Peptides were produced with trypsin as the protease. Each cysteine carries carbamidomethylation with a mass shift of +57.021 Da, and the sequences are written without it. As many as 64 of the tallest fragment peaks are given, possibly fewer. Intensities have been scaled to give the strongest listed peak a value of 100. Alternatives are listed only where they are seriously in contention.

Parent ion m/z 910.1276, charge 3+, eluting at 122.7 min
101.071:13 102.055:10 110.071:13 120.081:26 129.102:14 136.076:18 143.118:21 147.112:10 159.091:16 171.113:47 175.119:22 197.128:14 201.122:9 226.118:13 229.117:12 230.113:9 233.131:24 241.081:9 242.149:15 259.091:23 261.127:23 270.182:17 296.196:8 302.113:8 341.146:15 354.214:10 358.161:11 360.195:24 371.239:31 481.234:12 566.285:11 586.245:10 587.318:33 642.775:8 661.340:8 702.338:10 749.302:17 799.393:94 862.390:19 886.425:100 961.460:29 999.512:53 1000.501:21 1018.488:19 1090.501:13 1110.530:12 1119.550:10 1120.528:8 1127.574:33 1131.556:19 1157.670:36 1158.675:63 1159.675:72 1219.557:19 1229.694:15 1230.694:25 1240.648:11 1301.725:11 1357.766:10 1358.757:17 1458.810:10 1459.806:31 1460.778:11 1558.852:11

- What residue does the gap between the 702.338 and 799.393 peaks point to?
  The match is proline (P): gap 97.055, residue mass 97.053.

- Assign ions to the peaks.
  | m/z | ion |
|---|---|
| 175.119 | y1 |
| 371.239 | y3 |
| 587.318 | y5 |
| 702.338 | y6 |
| 799.393 | y7 |
| 886.425 | y8 |
| 999.512 | y9 |
| 1127.574 | y10 |
| 1240.648 | y11 |
| 171.113 | b2 |
| 270.182 | b3 |
| 1018.488 | b10 |
| 1131.556 | b11 |
| 354.214 | y3-NH3 |
| 1110.530 | y10-NH3 |
| 143.118 | a2 |
| 197.128 | VP internal |
| 201.122 | LS internal |
| 226.118 | PQ internal |
| 229.117 | VE internal |
| 241.081 | EE-H2O internal |
| 242.149 | IQ internal |
| 259.091 | EE internal |
| 296.196 | VVP internal |
| 341.146 | PQD internal |
| 358.161 | VEE internal |
| 586.245 | PQDSSA internal |
| 101.071 | immonium Q |
| 102.055 | immonium E |
| 136.076 | immonium Y |

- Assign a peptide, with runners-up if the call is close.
  AVVPQDSSAYLVEEIQLSPDSEPVR - almost certain, 99%